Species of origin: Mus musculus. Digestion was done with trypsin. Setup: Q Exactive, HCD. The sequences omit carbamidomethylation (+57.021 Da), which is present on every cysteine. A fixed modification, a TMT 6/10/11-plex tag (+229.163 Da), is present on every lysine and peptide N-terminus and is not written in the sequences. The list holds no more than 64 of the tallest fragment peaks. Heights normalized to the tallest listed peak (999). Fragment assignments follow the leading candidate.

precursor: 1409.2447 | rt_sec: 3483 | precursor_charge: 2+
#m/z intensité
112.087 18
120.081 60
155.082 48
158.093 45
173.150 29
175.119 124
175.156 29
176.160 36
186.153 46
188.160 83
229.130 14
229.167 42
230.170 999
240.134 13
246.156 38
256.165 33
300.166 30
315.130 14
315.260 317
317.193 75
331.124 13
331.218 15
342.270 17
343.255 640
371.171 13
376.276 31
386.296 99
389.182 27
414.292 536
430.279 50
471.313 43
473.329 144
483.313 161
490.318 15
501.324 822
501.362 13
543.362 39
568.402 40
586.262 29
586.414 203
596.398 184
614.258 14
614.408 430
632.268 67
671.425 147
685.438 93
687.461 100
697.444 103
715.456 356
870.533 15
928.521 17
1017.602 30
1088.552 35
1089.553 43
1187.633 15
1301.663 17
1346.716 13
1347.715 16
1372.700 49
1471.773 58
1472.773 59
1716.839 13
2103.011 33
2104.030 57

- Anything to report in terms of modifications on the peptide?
  Negative.

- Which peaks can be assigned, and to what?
  175.119 (y1 +R); 246.156 (y2 +A); 317.193 (y3 +A); 430.279 (y4 +I); 543.362 (y5 +L); 685.438 (y7 +AA); 928.521 (y9 +NE); 1088.552 (y10 +C); 1301.663 (y12 +NV); 1372.700 (y13 +A); 1471.773 (y14 +V); 343.255 (b1 +L); 414.292 (b2 +A); 501.324 (b3 +S); 614.408 (b4 +L); 715.456 (b5 +T); 1346.716 (b12); 158.093 (y1-NH3); 229.130 (y2-NH3); 300.166 (y3-NH3); 483.313 (b3-H2O); 596.398 (b4-H2O); 697.444 (b5-H2O); 315.260 (a1); 386.296 (a2); 473.329 (a3); 586.414 (a4); 687.461 (a5); 155.082 (int(PG)); 256.165 (int(AAL)); 315.130 (int(NEA)); 331.124 (int(SGAD)); 389.182 (int(PGFS)); 112.087 (imm. R-NH3); 120.081 (imm. F); 230.170 (whole tag); 1089.553 (y10 iso1); 1347.715 (b12 iso1); 1472.773 (y14 iso1)

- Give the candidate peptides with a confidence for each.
  LASLTPGFSGADVANVCNEAALIAAR
Chance of being right: 99%

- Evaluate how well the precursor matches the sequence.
  The error is +1.9 ppm, given a calculated m/z of 1409.2420.